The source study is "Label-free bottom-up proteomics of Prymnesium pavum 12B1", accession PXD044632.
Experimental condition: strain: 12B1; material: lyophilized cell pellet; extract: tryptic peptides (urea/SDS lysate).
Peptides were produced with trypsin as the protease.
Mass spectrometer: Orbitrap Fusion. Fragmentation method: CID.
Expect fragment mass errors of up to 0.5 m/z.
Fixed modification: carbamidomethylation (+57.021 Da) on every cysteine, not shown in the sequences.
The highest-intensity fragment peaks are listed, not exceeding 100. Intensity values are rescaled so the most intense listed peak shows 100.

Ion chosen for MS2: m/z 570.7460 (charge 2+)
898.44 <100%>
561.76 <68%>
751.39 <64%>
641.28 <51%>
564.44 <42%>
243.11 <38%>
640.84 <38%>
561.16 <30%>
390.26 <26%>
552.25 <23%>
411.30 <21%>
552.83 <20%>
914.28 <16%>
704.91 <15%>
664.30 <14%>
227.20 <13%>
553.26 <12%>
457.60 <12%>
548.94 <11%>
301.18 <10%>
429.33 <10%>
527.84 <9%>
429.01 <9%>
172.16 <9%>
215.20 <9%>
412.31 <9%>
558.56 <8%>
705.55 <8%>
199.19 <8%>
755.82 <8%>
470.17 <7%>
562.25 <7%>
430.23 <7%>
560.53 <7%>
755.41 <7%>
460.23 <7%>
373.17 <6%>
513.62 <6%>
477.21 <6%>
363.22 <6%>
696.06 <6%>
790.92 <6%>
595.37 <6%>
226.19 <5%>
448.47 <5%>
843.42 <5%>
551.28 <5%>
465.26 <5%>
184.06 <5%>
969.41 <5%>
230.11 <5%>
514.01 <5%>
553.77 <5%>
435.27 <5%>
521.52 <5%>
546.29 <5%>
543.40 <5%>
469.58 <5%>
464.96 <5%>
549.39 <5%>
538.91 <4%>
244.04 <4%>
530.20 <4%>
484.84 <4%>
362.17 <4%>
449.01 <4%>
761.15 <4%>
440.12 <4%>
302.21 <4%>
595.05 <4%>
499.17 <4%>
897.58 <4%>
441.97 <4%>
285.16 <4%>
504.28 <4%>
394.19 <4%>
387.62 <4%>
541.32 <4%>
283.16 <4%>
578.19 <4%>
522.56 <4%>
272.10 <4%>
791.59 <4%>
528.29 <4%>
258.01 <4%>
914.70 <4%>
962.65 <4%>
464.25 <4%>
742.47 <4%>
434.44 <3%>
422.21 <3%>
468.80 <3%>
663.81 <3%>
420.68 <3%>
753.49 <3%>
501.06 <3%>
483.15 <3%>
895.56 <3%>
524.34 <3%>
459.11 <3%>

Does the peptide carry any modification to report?
No modification to report.

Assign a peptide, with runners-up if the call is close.
NGAFSDDASTR
Certainty: firm, 99%

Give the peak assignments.
y3 363.22; y5 549.39; y6 664.30; y7 751.39; y8 898.44; y9 969.41; b2 172.16; b3 243.11; b4 390.26; b5 477.21; b3-NH3 226.19; b4-NH3 373.17; b5-NH3 460.23; a3 215.20; parent-H2O++ 561.76